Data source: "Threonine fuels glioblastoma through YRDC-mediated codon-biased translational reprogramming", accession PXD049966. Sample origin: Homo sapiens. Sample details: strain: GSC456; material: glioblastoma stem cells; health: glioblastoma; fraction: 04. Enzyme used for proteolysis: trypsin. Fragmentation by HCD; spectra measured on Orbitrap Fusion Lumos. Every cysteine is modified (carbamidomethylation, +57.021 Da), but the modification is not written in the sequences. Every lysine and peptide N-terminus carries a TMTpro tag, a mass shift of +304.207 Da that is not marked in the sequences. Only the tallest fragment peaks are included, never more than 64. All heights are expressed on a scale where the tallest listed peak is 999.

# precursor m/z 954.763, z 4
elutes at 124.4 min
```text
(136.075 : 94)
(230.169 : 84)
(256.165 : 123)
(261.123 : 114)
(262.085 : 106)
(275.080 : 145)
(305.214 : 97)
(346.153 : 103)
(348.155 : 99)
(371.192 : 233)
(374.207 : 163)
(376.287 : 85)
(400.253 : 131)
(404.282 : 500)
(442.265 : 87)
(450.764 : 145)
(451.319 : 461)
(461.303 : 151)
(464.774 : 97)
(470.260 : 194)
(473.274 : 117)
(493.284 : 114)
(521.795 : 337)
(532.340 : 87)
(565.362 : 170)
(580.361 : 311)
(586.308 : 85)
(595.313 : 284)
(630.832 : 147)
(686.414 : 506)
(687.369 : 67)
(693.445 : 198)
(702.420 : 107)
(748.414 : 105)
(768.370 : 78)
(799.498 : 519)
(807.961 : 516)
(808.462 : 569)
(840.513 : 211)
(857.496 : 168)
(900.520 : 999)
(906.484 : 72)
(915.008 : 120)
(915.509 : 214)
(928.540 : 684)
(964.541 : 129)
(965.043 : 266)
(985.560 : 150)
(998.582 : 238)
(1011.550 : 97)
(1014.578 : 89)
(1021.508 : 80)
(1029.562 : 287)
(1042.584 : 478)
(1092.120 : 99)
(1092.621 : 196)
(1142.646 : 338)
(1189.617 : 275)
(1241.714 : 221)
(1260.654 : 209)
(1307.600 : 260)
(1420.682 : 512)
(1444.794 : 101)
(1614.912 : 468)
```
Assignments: immonium Y 136.075 | int(GVV) 256.165 | int(PY) 261.123 | int(GGM[Oxidation]) 262.085 | int(CGG) 275.080 | intact tag 305.214 | int(QLE) 371.192 | int(PYL) 374.207 | a1 376.287 | b1 404.282 | y5(2+) 450.764 | y1 451.319 | b2 461.303 | int(VPYL) 473.274 | y2 565.362 | b4 686.414 | y3 702.420 | b5 799.498 | y11(2+) 807.961 | y11(2+) 13C 808.462 | y12(2+) 857.496 | y5 900.520 | y13(2+) 915.008 | y13(2+) 13C 915.509 | b6 928.540 | y14(2+) 964.541 | y14(2+) 13C 965.043 | b7 985.560 | y6-18 1011.550 | y6 1029.562 | b8 1042.584 | y17(2+) 1092.120 | y17(2+) 13C 1092.621 | y7 1142.646 | b9 1189.617 | y8 1241.714 | b10 1260.654 | b11 1420.682 | y11 1614.912
Leading candidate: VGPQLEGGM[Oxidation]ACGGVVGVVDVPYLVLEPTHNK [0.99]
PTMs: oxidation on M9
Elemental formula: C157[13C]14H277N39[15N]4O50S2
Explained intensity: 75%
Backbone bonds with an ion: 22 of 30
Taxon: Homo sapiens
Residues the ladder does not order: P3-Q4, G12-V14, V15-V17, P21-L23, P27-T28
Likely interfering peptide: QVSEGTDNGDLPSYVSAFIEK (3+), giving b2 532.340 | y2 580.361 | y3 693.445 | b4 748.414 | y4 840.513 | b6 906.484 | y6 998.582 | b7 1021.508 | b10 1307.600 | y10 1444.794